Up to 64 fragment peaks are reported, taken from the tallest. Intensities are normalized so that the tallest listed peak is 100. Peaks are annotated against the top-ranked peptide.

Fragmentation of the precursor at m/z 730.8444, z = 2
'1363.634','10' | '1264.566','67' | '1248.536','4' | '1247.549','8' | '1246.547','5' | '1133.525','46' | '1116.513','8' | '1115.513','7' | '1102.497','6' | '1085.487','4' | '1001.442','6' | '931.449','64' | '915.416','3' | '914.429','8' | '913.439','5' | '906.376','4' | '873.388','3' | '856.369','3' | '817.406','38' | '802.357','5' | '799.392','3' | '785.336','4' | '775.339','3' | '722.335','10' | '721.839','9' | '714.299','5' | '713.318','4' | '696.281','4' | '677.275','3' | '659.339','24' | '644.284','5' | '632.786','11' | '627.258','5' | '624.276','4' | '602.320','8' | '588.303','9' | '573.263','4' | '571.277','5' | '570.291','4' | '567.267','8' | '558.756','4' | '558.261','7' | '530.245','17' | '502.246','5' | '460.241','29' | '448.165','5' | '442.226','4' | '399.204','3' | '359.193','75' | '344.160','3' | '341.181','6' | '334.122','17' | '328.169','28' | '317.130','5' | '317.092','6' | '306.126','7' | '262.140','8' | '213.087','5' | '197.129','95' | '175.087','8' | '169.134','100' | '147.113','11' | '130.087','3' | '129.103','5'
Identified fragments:
mz,ion
147.113,y1
262.140,y2
359.193,y3
460.241,y4
588.303,y5
659.339,y6
817.406,y8
931.449,y9
1133.525,y10
567.267,y10²⁺
1264.566,y11
632.786,y11²⁺
1363.634,y12
197.129,b2
328.169,b3
530.245,b4
644.284,b5
802.357,b7
873.388,b8
1102.497,b10
129.103,y1-H2O
130.087,y1-NH3
341.181,y3-H2O
442.226,y4-H2O
570.291,y5-H2O
571.277,y5-NH3
799.392,y8-H2O
913.439,y9-H2O
914.429,y9-NH3
1115.513,y10-H2O
558.261,y10-H2O²⁺
558.756,y10-NH3²⁺
1246.547,y11-H2O
1247.549,y11-NH3
624.276,y11-NH3²⁺
627.258,b5-NH3
714.299,b6-NH3
785.336,b7-NH3
856.369,b8-NH3
169.134,a2
502.246,a4
721.839,parent-H2O²⁺
722.335,parent-NH3²⁺
213.087,int(PD)
306.126,int(MW[Oxidation]-CO)
334.122,int(MW[Oxidation])
448.165,int(MW[Oxidation]N)
1116.513,y10-H2O iso1
Best hit: PVMW[Oxidation]NSAAQTPDK (very strong, 99%)
Modified residues: oxidation on W4
Theoretical neutral mass: 1459.6766 Da
Mass error: -1.6 ppm
Cleavages seen: 11 of 12
Protein match: Raftlin-2 (RFTN2, Q52LD8)
Protein's organism: Homo sapiens
Measured neutral mass: 1459.674 Da
Order taken from the database: S6-A7

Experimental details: The sample comes from Homo sapiens. The proteins underwent trypsin digestion. Ions fragmented via HCD.